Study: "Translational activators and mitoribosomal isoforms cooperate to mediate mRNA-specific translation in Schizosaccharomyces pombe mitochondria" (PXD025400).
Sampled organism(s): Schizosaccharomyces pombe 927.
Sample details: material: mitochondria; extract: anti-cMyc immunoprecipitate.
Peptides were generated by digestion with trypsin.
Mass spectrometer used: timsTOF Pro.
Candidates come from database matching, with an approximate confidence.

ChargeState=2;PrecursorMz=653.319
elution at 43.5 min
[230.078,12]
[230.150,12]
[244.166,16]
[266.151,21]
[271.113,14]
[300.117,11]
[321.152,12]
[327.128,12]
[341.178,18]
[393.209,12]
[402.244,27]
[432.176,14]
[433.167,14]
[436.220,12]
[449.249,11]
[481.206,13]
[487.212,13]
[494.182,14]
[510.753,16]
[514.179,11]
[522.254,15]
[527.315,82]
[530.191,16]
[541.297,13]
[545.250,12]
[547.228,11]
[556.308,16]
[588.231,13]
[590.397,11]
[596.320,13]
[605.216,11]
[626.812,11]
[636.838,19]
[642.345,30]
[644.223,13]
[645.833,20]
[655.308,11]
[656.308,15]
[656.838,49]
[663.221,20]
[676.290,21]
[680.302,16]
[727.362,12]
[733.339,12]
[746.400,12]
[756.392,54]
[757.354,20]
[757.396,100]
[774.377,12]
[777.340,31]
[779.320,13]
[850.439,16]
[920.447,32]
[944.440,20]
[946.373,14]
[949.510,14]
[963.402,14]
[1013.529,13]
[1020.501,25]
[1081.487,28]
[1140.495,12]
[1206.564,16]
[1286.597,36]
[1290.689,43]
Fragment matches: 244.166 y(2) +PK, 527.315 y(5) +PSV, 642.345 y(6) +D, 756.392 y(7) +N, 1020.501 y(9) +TY, 510.753 y(9)++, 1206.564 y(11) +GE, 779.320 b(7), 963.402 b(9) +PS, 946.373 b(9)-NH3, 300.117 int(DPS), 327.128 int(NDP)
Best hit: VGETYNDPSVPK
Chance of being right: 0.99
Molecular formula: C57H88N14O21
Share of listed intensity explained: 24%
Bonds covered: 7 of 11
From protein: Protein pal1 (pal1, Q9UU83)
Location: 214-225
Protein's organism: Schizosaccharomyces pombe
Precursor neutral mass: 1304.623 Da